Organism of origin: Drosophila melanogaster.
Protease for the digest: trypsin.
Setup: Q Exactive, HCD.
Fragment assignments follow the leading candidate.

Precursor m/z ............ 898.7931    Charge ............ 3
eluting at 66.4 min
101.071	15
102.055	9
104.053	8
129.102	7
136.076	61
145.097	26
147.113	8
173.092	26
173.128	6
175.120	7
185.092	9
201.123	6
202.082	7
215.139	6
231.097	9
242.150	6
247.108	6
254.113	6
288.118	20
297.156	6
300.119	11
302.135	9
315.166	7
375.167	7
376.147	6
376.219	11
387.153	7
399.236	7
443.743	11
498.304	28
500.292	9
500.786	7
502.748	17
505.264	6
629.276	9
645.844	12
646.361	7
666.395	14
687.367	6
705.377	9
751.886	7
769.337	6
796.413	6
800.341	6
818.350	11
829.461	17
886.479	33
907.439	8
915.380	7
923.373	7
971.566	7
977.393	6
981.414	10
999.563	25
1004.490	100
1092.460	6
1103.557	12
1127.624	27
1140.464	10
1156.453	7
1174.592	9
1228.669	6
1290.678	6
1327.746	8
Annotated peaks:
m/z 147.113: y1 +K
m/z 145.097: y3++ +AA
m/z 376.219: y4 +S
m/z 505.264: y5 +E
m/z 705.377: y7 +SL
m/z 907.439: y9 +SD
m/z 1004.490: y10 +P
m/z 502.748: y10++
m/z 1103.557: y11 +V
m/z 1174.592: y12 +A
m/z 399.236: b3 +RLE
m/z 498.304: b4 +V
m/z 666.395: b6 +PA
m/z 829.461: b7 +Y
m/z 886.479: b8 +G
m/z 443.743: b8++
m/z 999.563: b9 +L
m/z 1127.624: b10 +Q
m/z 1290.678: b11 +Y
m/z 645.844: b11++
m/z 796.413: b14++ +TEA
m/z 129.102: y1-H2O
m/z 201.123: y2-NH3
m/z 687.367: y7-H2O
m/z 751.886: b13-H2O++
m/z 971.566: a9
m/z 185.092: internal PS
m/z 231.097: internal TE
m/z 242.150: internal LQ
m/z 288.118: internal ESA
m/z 300.119: internal PSD
m/z 302.135: internal TEA
m/z 387.153: internal PSDS
m/z 629.276: internal PSDSLE
m/z 101.071: imm. Q
m/z 102.055: imm. E
m/z 136.076: imm. Y
First choice: RLEVPAYGLQYTEAVPSDSLESAAK
Confidence: 99%
Modifications: none; Molecular formula: C119H188N30O41; Monoisotopic mass: 2693.3548 Da; Mass error: +1.0 ppm; Bonds covered: 17 of 24; Residues whose order the peaks leave open: R1-E3, P5-A6, T12-E13, S17-D18, S19-L20